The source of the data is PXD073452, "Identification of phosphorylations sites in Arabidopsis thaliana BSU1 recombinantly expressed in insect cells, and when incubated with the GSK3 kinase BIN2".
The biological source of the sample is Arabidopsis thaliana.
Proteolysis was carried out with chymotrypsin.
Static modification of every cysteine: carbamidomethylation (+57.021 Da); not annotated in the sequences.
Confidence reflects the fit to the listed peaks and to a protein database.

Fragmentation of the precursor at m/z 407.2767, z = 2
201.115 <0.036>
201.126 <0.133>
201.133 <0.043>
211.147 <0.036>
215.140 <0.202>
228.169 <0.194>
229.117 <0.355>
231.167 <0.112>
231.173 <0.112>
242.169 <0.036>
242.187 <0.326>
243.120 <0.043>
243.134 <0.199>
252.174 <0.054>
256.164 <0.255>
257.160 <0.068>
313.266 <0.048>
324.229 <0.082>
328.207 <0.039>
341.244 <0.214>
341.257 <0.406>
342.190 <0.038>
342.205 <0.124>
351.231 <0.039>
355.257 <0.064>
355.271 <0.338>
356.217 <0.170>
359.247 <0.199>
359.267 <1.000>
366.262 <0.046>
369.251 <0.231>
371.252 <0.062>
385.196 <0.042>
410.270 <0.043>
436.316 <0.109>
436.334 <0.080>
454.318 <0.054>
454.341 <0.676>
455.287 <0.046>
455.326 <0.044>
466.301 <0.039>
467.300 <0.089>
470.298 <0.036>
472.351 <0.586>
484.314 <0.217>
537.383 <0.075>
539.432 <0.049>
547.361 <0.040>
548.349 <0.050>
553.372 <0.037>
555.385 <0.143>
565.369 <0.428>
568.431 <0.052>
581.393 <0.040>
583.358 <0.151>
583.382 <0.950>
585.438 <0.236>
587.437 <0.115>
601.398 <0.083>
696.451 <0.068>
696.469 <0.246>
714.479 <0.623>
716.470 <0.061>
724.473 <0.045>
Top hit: VEIIKVL
Match confidence: 0.99
Chemical formula: C39H72N8O10
Monoisotopic mass: 812.5371 Da
Precursor error: +2.1 ppm
Share of listed intensity explained: 71%
Cleavages seen: 5 of 6
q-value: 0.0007
Residues whose order the peaks leave open: V6-L7
Peak annotations: 201.126 (a2), 215.140 (int EI-CO), 228.169 (y4-NH3^2), 229.117 (b2), 231.167 (y2), 242.187 (int IK), 243.134 (int EI), 341.257 (y3-H2O), 342.205 (b3), 355.271 (int IIK), 356.217 (int EII), 359.267 (y3), 454.341 (y4-H2O), 455.287 (b4), 455.326 (y4-NH3), 472.351 (y4), 484.314 (int EIIK), 555.385 (a5), 565.369 (b5-H2O), 583.382 (b5), 585.438 (y5), 696.469 (y6-H2O), 714.479 (y6)